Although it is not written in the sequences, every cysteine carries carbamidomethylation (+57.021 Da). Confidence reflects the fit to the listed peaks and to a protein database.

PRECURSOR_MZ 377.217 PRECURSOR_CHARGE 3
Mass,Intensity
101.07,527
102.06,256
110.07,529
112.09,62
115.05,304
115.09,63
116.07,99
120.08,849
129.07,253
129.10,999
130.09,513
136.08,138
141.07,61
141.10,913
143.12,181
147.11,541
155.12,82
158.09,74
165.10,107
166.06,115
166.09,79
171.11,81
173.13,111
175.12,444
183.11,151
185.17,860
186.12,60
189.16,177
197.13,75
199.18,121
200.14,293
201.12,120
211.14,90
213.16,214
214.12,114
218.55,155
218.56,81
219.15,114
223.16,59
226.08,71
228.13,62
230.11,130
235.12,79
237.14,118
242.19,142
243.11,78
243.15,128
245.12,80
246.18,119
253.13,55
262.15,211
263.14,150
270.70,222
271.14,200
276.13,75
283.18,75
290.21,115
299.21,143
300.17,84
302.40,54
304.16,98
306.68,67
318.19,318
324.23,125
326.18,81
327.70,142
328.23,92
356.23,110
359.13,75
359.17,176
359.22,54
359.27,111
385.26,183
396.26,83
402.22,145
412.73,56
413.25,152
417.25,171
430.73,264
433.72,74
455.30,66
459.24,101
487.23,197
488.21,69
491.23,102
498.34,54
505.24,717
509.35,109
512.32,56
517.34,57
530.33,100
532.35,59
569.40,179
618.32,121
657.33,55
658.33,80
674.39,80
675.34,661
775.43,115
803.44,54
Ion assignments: y1 (175.12) | y2 (262.15) | y4 (505.24) | y5 (618.32) | y6 (675.34) | y7^2+ (459.24) | b2 (213.16) | b3 (455.30) | b4 (512.32) | y1-NH3 (158.09) | y2-NH3 (245.12) | y3-NH3 (359.17) | y4-H2O (487.23) | y4-NH3 (488.21) | y6-H2O (657.33) | b3-H2O^2+ (219.15) | a2 (185.17) | int LK(gg)G (413.25) | Imm-E (102.06) | Imm-R-NH3 (112.09)
Sequence: VLK(gg)GIENSR, confident, 99%
Modifications: a diglycine remnant of ubiquitin on K3
Calculated mass: 1128.6251 Da
Explained intensity: 26%
Bond coverage: 6 of 8
Protein match: Zinc finger protein 337 (ZNF337, Q9Y3M9)
Protein positions: 168-176
Measured neutral mass: 1128.629 Da

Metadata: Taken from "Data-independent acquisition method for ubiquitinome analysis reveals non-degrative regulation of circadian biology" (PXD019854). The sample analysed here came from Homo sapiens. Sample conditions: strain: U2OS; material: cells; treatment: MG132 (proteasome inhibitor); dose: 10 µM; time: 4 h; medium: DMEM with 10% fetal bovine serum; extract: diGly (K-ε-GG) antibody enrichment; fraction: pool P1. The proteins were cleaved with trypsin. Spectra were acquired by HCD fragmentation; the instrument was Q Exactive.